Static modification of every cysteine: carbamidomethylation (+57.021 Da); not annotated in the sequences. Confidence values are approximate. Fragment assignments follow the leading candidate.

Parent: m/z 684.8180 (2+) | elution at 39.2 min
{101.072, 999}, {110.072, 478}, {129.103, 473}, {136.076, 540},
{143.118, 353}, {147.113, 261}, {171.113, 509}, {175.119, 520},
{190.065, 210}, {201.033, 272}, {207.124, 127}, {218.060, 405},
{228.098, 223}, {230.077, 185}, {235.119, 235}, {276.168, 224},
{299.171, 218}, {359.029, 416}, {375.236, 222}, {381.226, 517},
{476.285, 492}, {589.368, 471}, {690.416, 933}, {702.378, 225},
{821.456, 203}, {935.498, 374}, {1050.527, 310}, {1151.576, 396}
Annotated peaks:
  175.119 y_1
  276.168 y_2
  375.236 y_3
  476.285 y_4
  589.368 y_5
  690.416 y_6
  821.456 y_7
  935.498 y_8
  1050.527 y_9
  1151.576 y_10
  218.060 b_2
  190.065 a_2
  230.077 int. DN
Ranking:
  GCTDNMTLTVTR 99%
Formula: C53H93N17O21S2 | Matched intensity: 46% | From protein: PDZ and LIM domain 1 (PDLIM1, A0A9L0S3Z5) | Order not fixed by the main ion series: G1-C2

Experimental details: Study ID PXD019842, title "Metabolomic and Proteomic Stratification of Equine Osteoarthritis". Source species: Equus caballus. Proteolysis was carried out with trypsin. The instrument was Q Exactive.